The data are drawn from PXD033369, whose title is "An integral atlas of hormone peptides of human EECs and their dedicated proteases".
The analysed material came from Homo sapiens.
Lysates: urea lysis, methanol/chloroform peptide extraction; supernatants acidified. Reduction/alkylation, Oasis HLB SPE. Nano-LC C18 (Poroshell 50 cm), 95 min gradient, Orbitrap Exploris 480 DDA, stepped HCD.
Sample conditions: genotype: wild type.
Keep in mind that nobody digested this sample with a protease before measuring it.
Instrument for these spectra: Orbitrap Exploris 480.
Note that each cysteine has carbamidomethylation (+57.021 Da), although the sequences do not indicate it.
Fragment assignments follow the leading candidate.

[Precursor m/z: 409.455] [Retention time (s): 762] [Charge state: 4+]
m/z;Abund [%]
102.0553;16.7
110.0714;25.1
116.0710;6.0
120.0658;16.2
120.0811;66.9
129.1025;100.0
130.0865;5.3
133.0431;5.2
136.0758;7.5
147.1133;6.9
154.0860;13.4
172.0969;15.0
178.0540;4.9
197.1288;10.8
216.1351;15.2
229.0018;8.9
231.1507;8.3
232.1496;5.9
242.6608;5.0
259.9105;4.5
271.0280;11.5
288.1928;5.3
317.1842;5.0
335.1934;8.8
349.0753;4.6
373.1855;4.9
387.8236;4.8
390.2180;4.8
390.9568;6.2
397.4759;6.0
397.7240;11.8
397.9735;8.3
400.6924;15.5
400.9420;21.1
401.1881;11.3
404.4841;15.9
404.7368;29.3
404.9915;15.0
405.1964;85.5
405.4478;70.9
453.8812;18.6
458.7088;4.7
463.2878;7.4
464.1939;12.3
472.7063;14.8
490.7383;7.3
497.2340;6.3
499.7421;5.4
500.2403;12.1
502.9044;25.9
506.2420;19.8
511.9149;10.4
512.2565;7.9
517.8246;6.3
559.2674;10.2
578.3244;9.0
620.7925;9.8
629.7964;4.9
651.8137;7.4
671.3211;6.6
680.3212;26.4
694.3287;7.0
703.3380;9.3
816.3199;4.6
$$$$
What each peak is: y1-H2O = 102.06 | imm(H) = 110.07 | y2-NH3^2 = 116.07 | y1 = 120.07 | imm(F) = 120.08 | imm(C(cam)) = 133.04 | int. KS = 216.14 | y4^2 = 232.15 | y3-H2O = 317.18 | y3 = 335.19 | y9^3 = 373.19 | b4 = 390.22 | prec-NH3^4 = 405.20 | prec-NH3^4 13C = 405.45 | y12^3 = 453.88 | y4 = 463.29 | b8-NH3^2 = 464.19 | b8^2 = 472.71 | y8^2 = 490.74 | y13^3 = 502.90 | y9^2 = 559.27 | y5 = 578.32 | y11^2 = 651.81 | y12-H2O^2 = 671.32 | y12^2 = 680.32 | b12^2 = 694.33
Assignment: KFGGQHCEIDKSKT
Confidence: 0.99
Mods: only the fixed ones; Protein match: Urokinase-type plasminogen activator (PLAU, P00749); Protein positions: 56-69; Organism: Homo sapiens; Neutral mass: 1633.791 Da